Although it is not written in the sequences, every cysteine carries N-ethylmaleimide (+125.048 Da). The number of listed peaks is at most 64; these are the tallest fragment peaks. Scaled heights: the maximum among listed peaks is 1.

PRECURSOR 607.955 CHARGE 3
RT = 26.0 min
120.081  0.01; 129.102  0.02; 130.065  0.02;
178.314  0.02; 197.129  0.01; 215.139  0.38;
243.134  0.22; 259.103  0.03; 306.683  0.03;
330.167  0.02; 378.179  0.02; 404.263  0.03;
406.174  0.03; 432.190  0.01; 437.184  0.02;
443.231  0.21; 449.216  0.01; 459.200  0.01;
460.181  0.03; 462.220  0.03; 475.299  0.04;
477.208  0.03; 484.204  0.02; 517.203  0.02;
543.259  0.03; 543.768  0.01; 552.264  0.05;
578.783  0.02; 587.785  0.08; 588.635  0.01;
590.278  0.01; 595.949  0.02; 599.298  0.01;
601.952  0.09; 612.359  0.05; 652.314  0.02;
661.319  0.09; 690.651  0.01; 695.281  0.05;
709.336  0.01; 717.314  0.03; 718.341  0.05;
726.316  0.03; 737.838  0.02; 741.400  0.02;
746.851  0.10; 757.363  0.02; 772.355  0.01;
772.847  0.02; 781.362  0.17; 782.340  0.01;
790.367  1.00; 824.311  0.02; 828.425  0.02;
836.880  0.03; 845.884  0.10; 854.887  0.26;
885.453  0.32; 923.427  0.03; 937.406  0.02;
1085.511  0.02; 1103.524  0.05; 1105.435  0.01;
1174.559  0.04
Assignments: 404.263 y3, 475.299 y4, 612.359 y5, 306.683 y5(2+), 741.400 y6, 828.425 y7, 885.453 y8, 443.231 y8(2+), 1103.524 y9, 552.264 y9(2+), 1174.559 y10, 587.785 y10(2+), 661.319 y11(2+), 718.341 y12(2+), 746.851 y13(2+), 790.367 y14(2+), 854.887 y15(2+), 243.134 b2, 330.167 b3, 937.406 b8, 129.102 y1-18, 1085.511 y9-18, 543.259 y9-18(2+), 578.783 y10-18(2+), 652.314 y11-18(2+), 709.336 y12-18(2+), 781.362 y14-18(2+), 845.884 y15-18(2+), 484.204 b5-17, 215.139 a2, 601.952 precursor-18(3+), 259.103 SGN internal, 406.174 SGNF internal, 437.184 FAW[Dioxidation] internal, 120.081 F immonium
Ranking:
- LESGNFAW[Dioxidation]GSEHATRK | high, 90%
PTMs: dioxidation on W8; Share of listed intensity explained: 86%; Backbone bonds with an ion: 13 of 15; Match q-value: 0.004; Order not fixed by the main ion series: T14-K16

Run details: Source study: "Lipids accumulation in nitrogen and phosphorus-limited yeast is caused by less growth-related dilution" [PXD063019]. The study's record names Yarrowia lipolytica and Rhodotorula toruloides. Recorded for this sample: strain: IFO0880; material: cells; method: label-free data-dependent acquisition, Orbitrap Fusion Lumos. The enzyme used for digestion was trypsin. How were the ions fragmented? By HCD.